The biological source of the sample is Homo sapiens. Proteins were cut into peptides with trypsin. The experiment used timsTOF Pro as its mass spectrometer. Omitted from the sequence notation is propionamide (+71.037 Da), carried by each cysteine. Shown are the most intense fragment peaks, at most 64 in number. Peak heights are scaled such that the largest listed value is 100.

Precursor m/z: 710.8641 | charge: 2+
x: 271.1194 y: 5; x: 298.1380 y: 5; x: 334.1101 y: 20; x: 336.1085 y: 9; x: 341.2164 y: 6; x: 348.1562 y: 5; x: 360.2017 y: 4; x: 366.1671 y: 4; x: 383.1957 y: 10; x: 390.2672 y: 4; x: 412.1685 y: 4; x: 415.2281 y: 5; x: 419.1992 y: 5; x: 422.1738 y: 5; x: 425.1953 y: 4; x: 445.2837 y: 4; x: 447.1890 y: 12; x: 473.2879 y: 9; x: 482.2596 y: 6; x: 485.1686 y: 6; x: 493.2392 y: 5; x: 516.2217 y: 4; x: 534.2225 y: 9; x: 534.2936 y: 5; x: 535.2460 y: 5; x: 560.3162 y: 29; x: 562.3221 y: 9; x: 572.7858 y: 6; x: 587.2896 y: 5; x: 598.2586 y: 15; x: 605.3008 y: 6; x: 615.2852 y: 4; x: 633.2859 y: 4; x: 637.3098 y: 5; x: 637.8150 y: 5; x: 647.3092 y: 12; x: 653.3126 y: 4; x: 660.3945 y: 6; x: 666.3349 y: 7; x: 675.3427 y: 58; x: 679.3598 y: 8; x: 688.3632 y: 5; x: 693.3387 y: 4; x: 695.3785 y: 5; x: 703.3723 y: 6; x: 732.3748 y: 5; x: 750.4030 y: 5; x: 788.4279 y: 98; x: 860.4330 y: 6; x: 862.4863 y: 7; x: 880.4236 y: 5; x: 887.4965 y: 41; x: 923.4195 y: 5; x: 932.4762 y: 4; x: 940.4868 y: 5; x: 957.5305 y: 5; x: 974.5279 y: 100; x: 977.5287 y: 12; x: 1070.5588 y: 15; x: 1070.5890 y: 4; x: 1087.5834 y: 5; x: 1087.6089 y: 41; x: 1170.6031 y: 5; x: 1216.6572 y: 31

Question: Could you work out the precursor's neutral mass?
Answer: 1419.714 Da. Working: subtract the proton mass 1.00728 from the m/z, then multiply by 2.

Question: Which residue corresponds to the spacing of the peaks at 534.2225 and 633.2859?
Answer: For a gap of 99.0634, the match is valine (V), with residue mass 99.0684.

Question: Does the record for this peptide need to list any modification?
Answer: Yes. The peptide carries the following: oxidation on M2.

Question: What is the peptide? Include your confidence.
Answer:
1) GM(ox)ELSVLDSLNAR - very strong, 99%

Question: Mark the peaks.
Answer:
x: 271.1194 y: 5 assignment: n/a; x: 298.1380 y: 5 assignment: n/a; x: 334.1101 y: 20 assignment: b(3); x: 336.1085 y: 9 assignment: n/a; x: 341.2164 y: 6 assignment: n/a; x: 348.1562 y: 5 assignment: n/a; x: 360.2017 y: 4 assignment: y(3); x: 366.1671 y: 4 assignment: n/a; x: 383.1957 y: 10 assignment: b(4)-CH4SO; x: 390.2672 y: 4 assignment: n/a; x: 412.1685 y: 4 assignment: n/a; x: 415.2281 y: 5 assignment: n/a; x: 419.1992 y: 5 assignment: a(4); x: 422.1738 y: 5 assignment: n/a; x: 425.1953 y: 4 assignment: n/a; x: 445.2837 y: 4 assignment: n/a; x: 447.1890 y: 12 assignment: b(4); x: 473.2879 y: 9 assignment: y(4); x: 482.2596 y: 6 assignment: n/a; x: 485.1686 y: 6 assignment: n/a; x: 493.2392 y: 5 assignment: n/a; x: 516.2217 y: 4 assignment: b(5)-H2O; x: 534.2225 y: 9 assignment: b(5); x: 534.2936 y: 5 assignment: n/a; x: 535.2460 y: 5 assignment: n/a; x: 560.3162 y: 29 assignment: y(5); x: 562.3221 y: 9 assignment: n/a; x: 572.7858 y: 6 assignment: n/a; x: 587.2896 y: 5 assignment: n/a; x: 598.2586 y: 15 assignment: n/a; x: 605.3008 y: 6 assignment: a(6); x: 615.2852 y: 4 assignment: b(6)-H2O; x: 633.2859 y: 4 assignment: b(6); x: 637.3098 y: 5 assignment: n/a; x: 637.8150 y: 5 assignment: n/a; x: 647.3092 y: 12 assignment: n/a; x: 653.3126 y: 4 assignment: n/a; x: 660.3945 y: 6 assignment: n/a; x: 666.3349 y: 7 assignment: n/a; x: 675.3427 y: 58 assignment: y(6); x: 679.3598 y: 8 assignment: n/a; x: 688.3632 y: 5 assignment: n/a; x: 693.3387 y: 4 assignment: n/a; x: 695.3785 y: 5 assignment: n/a; x: 703.3723 y: 6 assignment: n/a; x: 732.3748 y: 5 assignment: n/a; x: 750.4030 y: 5 assignment: n/a; x: 788.4279 y: 98 assignment: y(7); x: 860.4330 y: 6 assignment: n/a; x: 862.4863 y: 7 assignment: n/a; x: 880.4236 y: 5 assignment: n/a; x: 887.4965 y: 41 assignment: y(8); x: 923.4195 y: 5 assignment: n/a; x: 932.4762 y: 4 assignment: n/a; x: 940.4868 y: 5 assignment: n/a; x: 957.5305 y: 5 assignment: n/a; x: 974.5279 y: 100 assignment: y(9); x: 977.5287 y: 12 assignment: n/a; x: 1070.5588 y: 15 assignment: n/a; x: 1070.5890 y: 4 assignment: y(10)-NH3; x: 1087.5834 y: 5 assignment: n/a; x: 1087.6089 y: 41 assignment: y(10); x: 1170.6031 y: 5 assignment: n/a; x: 1216.6572 y: 31 assignment: y(11)

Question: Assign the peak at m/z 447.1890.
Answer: m/z 447.1890 is assigned as b(4), that is, the first 4 residues (GMEL), charge 1+.

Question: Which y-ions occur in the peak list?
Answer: y3, y4, y5, y6, y7, y8, y9, y10 and y11.

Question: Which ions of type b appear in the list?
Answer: b3, b4, b5 and b6.